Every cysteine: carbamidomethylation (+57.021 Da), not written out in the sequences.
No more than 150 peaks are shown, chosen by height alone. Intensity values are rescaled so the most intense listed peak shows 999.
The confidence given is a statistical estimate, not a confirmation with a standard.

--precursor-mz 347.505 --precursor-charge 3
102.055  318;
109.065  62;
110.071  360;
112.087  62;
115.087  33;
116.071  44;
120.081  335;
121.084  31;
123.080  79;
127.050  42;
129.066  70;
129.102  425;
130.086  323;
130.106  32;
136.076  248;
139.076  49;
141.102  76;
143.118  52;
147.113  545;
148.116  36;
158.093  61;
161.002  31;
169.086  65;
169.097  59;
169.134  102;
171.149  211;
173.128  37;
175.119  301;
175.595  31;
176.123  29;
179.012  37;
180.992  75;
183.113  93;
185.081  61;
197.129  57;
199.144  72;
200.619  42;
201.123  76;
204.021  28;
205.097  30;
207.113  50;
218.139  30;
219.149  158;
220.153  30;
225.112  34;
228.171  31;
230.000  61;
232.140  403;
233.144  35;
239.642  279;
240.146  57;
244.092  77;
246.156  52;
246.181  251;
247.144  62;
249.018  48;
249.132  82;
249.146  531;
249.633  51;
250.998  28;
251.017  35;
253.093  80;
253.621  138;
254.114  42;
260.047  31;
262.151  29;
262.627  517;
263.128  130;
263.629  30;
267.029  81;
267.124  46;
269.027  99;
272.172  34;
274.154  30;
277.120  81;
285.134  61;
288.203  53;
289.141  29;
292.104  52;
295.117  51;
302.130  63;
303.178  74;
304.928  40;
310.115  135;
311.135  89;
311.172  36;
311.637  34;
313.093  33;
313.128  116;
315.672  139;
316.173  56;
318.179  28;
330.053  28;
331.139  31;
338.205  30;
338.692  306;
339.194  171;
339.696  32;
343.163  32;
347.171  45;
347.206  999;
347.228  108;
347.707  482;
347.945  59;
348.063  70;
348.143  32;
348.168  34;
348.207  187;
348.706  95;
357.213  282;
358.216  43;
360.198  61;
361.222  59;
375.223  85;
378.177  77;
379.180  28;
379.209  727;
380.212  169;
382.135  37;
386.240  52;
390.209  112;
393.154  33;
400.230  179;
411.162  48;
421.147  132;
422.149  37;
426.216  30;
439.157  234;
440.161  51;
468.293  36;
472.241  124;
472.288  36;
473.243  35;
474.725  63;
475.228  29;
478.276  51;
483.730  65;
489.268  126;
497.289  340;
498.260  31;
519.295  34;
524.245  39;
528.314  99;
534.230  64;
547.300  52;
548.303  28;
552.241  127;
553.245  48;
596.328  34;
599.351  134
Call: GDHELNEVK (confident)
Elemental formula: C43H69N13O17
Bond coverage: 6 of 8
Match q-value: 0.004
Marked peaks: immonium E = 102.06 | immonium H = 110.07 | y1-18 = 129.10 | y1-17 = 130.09 | y1-18 isotope = 130.11 | y1 = 147.11 | y1 isotope = 148.12 | y2-18 = 228.17 | y2 = 246.18 | b3-18 = 292.10 | b3 = 310.12 | int(NEV) = 343.16 | y3-18 = 357.21 | y3-18 isotope = 358.22 | y3 = 375.22 | int(DHE) = 382.14 | a4 = 411.16 | b4-18 = 421.15 | b4-18 isotope = 422.15 | y7-17^2 = 426.22 | b4 = 439.16 | b4 isotope = 440.16 | y4-17 = 472.24 | y4-17 isotope = 473.24 | y8-17^2 = 483.73 | y4 = 489.27 | a5 = 524.25 | b5-18 = 534.23 | b5 = 552.24 | b5 isotope = 553.25

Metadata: Digestion protease: trypsin. Spectra from Orbitrap Exploris 480, fragmentation method HCD.